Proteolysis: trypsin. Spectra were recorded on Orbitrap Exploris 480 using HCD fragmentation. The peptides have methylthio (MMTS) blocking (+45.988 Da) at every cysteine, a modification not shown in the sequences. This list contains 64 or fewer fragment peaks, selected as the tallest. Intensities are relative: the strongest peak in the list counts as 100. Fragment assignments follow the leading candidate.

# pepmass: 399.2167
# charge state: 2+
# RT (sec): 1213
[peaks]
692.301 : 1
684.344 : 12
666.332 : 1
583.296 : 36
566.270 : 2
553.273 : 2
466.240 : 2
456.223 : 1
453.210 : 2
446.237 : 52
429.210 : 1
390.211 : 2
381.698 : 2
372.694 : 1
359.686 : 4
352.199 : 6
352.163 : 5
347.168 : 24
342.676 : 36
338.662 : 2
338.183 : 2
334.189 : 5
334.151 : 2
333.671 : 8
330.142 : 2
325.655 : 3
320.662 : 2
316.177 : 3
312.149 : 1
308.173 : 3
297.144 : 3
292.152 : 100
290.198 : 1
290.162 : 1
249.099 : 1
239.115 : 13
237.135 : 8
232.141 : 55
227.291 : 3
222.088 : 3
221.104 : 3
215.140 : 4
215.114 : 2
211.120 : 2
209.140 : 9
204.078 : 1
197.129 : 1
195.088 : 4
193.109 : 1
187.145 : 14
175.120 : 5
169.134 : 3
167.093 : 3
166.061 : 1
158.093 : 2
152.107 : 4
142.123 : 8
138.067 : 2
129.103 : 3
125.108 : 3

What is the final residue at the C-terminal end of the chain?
Arginine, R.

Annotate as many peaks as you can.
175.120 y(1); 232.141 y(2); 347.168 y(3); 446.237 y(4); 583.296 y(5); 292.152 y(5)^2+; 684.344 y(6); 342.676 y(6)^2+; 215.140 b(2); 352.199 b(3); 158.093 y(1)-17; 215.114 y(2)-17; 330.142 y(3)-17; 429.210 y(4)-17; 566.270 y(5)-17; 666.332 y(6)-18; 333.671 y(6)-18^2+; 197.129 b(2)-18; 334.189 b(3)-18; 187.145 a(2); 390.211 prec-18^2+; 209.140 int(HV-28); 211.120 int(TH-28); 221.104 int(TH-18); 237.135 int(HV); 239.115 int(TH); 338.183 int(THV); 352.163 int(HVD); 453.210 int(THVD)

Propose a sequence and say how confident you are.
LTHVDGR - 0.99

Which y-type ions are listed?
y1, y2, y3, y4, y5 and y6.